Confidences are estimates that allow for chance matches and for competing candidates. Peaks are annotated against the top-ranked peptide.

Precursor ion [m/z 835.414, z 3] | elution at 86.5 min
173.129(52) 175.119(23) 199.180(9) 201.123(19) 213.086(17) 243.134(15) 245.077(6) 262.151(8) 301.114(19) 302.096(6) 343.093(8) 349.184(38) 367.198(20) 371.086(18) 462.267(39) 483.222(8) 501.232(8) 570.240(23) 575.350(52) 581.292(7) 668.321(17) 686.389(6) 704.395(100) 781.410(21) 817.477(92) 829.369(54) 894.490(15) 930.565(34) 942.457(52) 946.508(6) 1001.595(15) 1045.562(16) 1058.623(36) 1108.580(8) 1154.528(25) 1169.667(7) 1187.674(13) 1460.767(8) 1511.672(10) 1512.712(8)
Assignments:
349.184 y3-18
367.198 y3
570.240 PDLED internal
581.292 y5
668.321 y6
781.410 y7
829.369 b7
894.490 y8
942.457 b8
1108.580 y10
1154.528 b10
1511.672 b13
Likeliest peptide: RADELEDLPDLEDVIISDVYGK
Confidence in the match: 0.90
Modified residues: none
Molecular formula: C109H174N26O41
Theoretical neutral mass: 2503.2330 Da
Backbone bonds with an ion: 10 of 21
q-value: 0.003
Species: Dreissena polymorpha

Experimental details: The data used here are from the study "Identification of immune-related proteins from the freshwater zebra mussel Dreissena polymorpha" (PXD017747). The sample comes from Dreissena polymorpha. Digestion enzyme: trypsin. Instrument for these spectra: Q Exactive HF.